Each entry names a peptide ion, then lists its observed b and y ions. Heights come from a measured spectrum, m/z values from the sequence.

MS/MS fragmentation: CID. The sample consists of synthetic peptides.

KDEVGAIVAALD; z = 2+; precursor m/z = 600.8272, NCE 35
244.129	2	b2
247.129	13	y2
318.166	4	y3
357.195	2	b7²⁺
373.172	4	b3
389.203	10	y4
406.729	2	b8²⁺
442.248	9	b9²⁺
472.240	17	b4
477.766	40	b10²⁺
488.271	27	y5
529.262	11	b5
534.308	100	b11²⁺
672.393	2	y7
713.383	28	b7
729.414	10	y8
812.451	27	b8
828.483	3	y9
883.488	18	b9
954.525	58	b10
957.525	1	y10

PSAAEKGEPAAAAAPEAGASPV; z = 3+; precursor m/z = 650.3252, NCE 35
215.139	11	y2
302.171	3	y3
385.688	1	b8²⁺
469.733	1	b10²⁺
501.267	4	y6
505.251	3	b11²⁺
540.770	4	b12²⁺
576.288	10	b13²⁺
584.304	1	b6
611.807	18	b14²⁺
630.309	2	y7
641.325	11	b7
724.854	7	b16²⁺
727.362	6	y8
760.373	4	b17²⁺
798.399	2	y9
811.905	4	y18²⁺
824.402	14	b19²⁺
867.918	100	b20²⁺
869.436	11	y10
916.445	2	b21²⁺
926.458	2	y21²⁺

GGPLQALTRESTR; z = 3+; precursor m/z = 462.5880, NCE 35
212.103	12	b3
325.187	25	b4
363.199	12	y3
375.199	31	y6²⁺
431.741	31	y7²⁺
447.761	37	b9²⁺
453.246	19	b5
492.241	25	y4
512.283	12	b10²⁺
524.283	6	b6
531.289	100	y9²⁺
587.831	50	y10²⁺
636.357	56	y11²⁺
637.367	12	b7

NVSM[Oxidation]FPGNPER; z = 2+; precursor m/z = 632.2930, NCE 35
214.119	11	b2
301.151	3	b3
304.162	2	y2
401.214	43	y3
408.704	3	y7²⁺
448.186	7	b4
482.221	3	y8²⁺
515.257	4	y4
525.737	56	y9²⁺
572.279	7	y5
575.271	9	y10²⁺
595.254	39	b5
669.331	100	y6
692.307	3	b6
749.329	3	b7
816.400	45	y7
863.372	23	b8
963.435	14	y8
1050.467	66	y9
1089.467	4	b10

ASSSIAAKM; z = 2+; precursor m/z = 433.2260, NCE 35
150.058	41	y1
159.076	14	b2
246.108	2	b3
278.153	45	y2
333.140	6	b4
349.190	29	y3
354.191	14	y7²⁺
358.701	24	b8²⁺
397.707	5	y8²⁺
420.228	80	y4
446.225	23	b5
517.262	12	b6
533.312	18	y5
588.299	36	b7
620.344	18	y6
707.376	56	y7
716.394	100	b8
794.408	5	y8

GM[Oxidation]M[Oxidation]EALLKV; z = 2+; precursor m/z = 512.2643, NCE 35
205.064	4	b2
246.181	39	y2
352.100	2	b3
359.265	16	y3
410.236	1	y7²⁺
453.725	24	b8²⁺
472.349	10	y4
481.142	10	b4
483.754	4	y8²⁺
543.386	5	y5
552.179	7	b5
665.263	19	b6
672.429	6	y6
778.347	100	b7
819.464	18	y7
906.442	4	b8

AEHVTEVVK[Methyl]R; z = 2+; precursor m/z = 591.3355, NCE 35
175.119	5	y1
317.230	3	y2
338.146	26	b3
416.298	4	y3
422.766	5	y7²⁺
437.214	14	b4
491.296	100	y8²⁺
515.366	13	y4
538.262	8	b5
555.817	7	y9²⁺
644.409	8	y5
667.305	5	b6
745.457	65	y6
766.373	7	b7
844.525	31	y7
865.441	10	b8
981.584	5	y8
1007.552	3	b9

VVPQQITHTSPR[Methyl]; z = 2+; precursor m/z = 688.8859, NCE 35
286.187	2	y2
373.219	2	y3
474.267	2	y4
477.262	1	y8²⁺
502.780	1	b9²⁺
541.291	2	y9²⁺
546.296	3	b10²⁺
589.817	100	y10²⁺
594.822	2	b11²⁺
611.326	2	y5
639.352	1	y11²⁺
665.398	2	b6
712.374	4	y6
825.458	2	y7
903.505	1	b8
953.516	2	y8
1091.584	1	b10
1178.628	4	y10

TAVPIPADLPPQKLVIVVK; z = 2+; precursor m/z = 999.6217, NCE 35
345.250	1	y3
369.213	2	b4
458.334	2	y4
482.297	3	b5
512.350	1	y9²⁺
560.876	1	y10²⁺
579.350	2	b6
617.418	3	y11²⁺
650.387	1	b7
670.486	1	y6
674.932	1	y12²⁺
721.424	1	b14²⁺
758.977	55	y14²⁺
765.414	3	b8
770.958	2	b15²⁺
798.581	1	y7
815.519	6	y15²⁺
827.501	2	b16²⁺
864.045	100	y16²⁺
877.035	4	b17²⁺
878.498	7	b9
913.579	9	y17²⁺
926.640	5	y8
949.098	4	y18²⁺
975.551	5	b10
1023.693	2	y9
1120.745	30	y10
1200.662	1	b12
1233.829	18	y11
1328.757	1	b13
1348.856	4	y12
1419.893	2	y13
1516.946	33	y14
1540.910	3	b15
1653.994	3	b16
1727.083	5	y16
1753.062	2	b17

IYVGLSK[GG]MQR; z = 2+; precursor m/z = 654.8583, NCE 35
277.155	27	b2
303.178	10	y2
376.223	7	b3
382.198	6	y5²⁺
433.245	13	b4
434.218	20	y3
438.740	5	y6²⁺
467.250	6	y7²⁺
503.773	5	b8²⁺
516.785	100	y8²⁺
546.329	16	b5
567.802	3	b9²⁺
598.316	29	y9²⁺
633.361	7	b6
676.356	20	y4
763.388	54	y5
875.499	10	b7
876.472	24	y6
933.493	63	y7
1006.539	10	b8
1032.562	31	y8
1134.598	12	b9
1195.625	1	y9

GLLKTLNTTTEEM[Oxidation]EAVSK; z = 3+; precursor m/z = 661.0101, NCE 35
234.145	40	y2
284.197	4	b3
333.213	25	y3
340.668	4	y6²⁺
404.250	12	y4
405.189	6	y7²⁺
412.292	8	b4
421.261	4	b8²⁺
469.710	8	y8²⁺
471.785	2	b9²⁺
513.340	35	b5
520.234	27	y9²⁺
522.308	4	b10²⁺
533.293	15	y5
570.758	8	y10²⁺
586.830	21	b11²⁺
621.282	12	y11²⁺
626.424	15	b6
651.351	65	b12²⁺
678.303	8	y12²⁺
680.328	19	y6
724.869	10	b13²⁺
734.845	15	y13²⁺
740.466	12	b7
789.390	21	b14²⁺
809.371	27	y7
824.909	44	b15²⁺
841.514	10	b8
849.417	6	y15²⁺
874.443	100	b16²⁺
905.959	6	y16²⁺
917.959	35	b17²⁺
938.414	25	y8
942.562	17	b9
1039.461	31	y9
1043.609	6	b10
1140.509	2	y10

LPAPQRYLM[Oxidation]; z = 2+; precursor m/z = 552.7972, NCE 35
166.053	57	y1
211.144	19	b2
279.137	10	y2
282.181	19	b3
412.210	100	y6²⁺
413.732	5	b7²⁺
447.729	43	y7²⁺
470.274	19	b8²⁺
496.255	100	y8²⁺
507.293	5	b5
598.302	5	y4
823.413	81	y6
826.457	14	b7
894.450	33	y7
939.541	29	b8